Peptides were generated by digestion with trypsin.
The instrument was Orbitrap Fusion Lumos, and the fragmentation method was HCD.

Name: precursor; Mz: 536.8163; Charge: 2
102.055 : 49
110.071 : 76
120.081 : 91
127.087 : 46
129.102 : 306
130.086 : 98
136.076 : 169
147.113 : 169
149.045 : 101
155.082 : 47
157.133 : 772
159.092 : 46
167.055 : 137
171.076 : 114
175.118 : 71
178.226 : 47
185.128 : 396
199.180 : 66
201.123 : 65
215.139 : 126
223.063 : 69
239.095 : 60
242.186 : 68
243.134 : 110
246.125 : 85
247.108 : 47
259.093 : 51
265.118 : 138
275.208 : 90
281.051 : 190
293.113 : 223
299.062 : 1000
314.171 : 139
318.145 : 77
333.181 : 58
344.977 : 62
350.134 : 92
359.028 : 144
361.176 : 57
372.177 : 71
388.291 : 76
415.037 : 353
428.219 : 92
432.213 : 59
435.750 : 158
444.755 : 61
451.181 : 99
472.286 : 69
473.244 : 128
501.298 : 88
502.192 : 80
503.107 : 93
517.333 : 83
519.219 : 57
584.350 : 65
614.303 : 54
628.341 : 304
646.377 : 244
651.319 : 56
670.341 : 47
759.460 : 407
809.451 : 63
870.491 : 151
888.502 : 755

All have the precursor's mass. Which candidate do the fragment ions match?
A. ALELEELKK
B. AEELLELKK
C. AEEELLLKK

Candidate A.

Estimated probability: 0.99
Annotation:
- imm(E), 102.055
- y1-H2O, 129.102
- y1-NH3, 130.086
- y1, 147.113
- a2, 157.133
- b2, 185.128
- y2, 275.208
- b3, 314.171
- int(ELE), 372.177
- y3, 388.291
- y7-H2O^2, 435.750
- y7^2, 444.755
- y8^2, 501.298
- y4, 517.333
- y5, 646.377
- y6, 759.460
- y7-H2O, 870.491
- y7, 888.502